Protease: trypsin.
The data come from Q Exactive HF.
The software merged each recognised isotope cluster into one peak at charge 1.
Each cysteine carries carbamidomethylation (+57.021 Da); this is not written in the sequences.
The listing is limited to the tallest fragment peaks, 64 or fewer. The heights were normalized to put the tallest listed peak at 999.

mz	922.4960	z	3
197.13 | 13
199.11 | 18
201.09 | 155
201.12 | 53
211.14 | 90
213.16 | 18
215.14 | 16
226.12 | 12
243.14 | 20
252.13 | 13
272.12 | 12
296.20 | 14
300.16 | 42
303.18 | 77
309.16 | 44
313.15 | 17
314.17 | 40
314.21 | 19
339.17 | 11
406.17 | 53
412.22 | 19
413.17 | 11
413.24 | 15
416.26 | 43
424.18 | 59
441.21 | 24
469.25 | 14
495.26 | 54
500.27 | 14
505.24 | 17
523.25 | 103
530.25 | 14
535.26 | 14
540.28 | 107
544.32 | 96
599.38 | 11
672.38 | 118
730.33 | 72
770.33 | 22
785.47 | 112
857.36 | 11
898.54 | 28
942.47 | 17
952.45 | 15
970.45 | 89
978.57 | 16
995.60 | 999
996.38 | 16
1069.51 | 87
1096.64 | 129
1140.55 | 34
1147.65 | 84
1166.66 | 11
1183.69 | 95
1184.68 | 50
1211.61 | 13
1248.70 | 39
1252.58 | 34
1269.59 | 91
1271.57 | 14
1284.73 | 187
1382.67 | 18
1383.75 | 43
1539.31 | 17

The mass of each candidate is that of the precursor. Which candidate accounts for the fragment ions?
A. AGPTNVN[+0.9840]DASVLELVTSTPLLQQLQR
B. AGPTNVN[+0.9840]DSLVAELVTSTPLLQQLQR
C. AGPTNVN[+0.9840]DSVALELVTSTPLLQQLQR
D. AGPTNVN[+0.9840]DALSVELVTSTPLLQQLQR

The answer is B. Matches (b and y ions) = 17 for A, 20 for B, 18 for C and 17 for D.

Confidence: 0.95
Peak annotations:
- 995.60: y8
- 1284.73: y11
- 201.09: internal-AE
- 1096.64: y9
- 672.38: y5
- 785.47: y6
- 540.28: b6
- 523.25: b6-NH3
- 544.32: y4
- 1183.69: y10
- 1269.59: b13
- 211.14: internal-PL
- 970.45: b10
- 1069.51: b11
- 303.18: y2
- 424.18: b5-NH3
- 201.12: internal-SL
- 309.16: b4-H2O
- 416.26: y3
- 300.16: internal-VAE
- 314.17: internal-AEL
- 1140.55: b12
- 1252.58: b13-NH3
- 898.54: y7
- 441.21: b5
- 770.33: b8
- 243.14: internal-EL
- 314.21: internal-LVT
- 412.22: internal-PTNV
- 1382.67: b14
- 199.11: internal-PT
- 213.16: internal-LV
- 978.57: y8-NH3
- 215.14: internal-EL-CO
- 413.24: internal-LVAE
- 952.45: b10-H2O
- 296.20: internal-LVT-H2O
- 226.12: b3
- 1166.66: y10-NH3
- 857.36: b9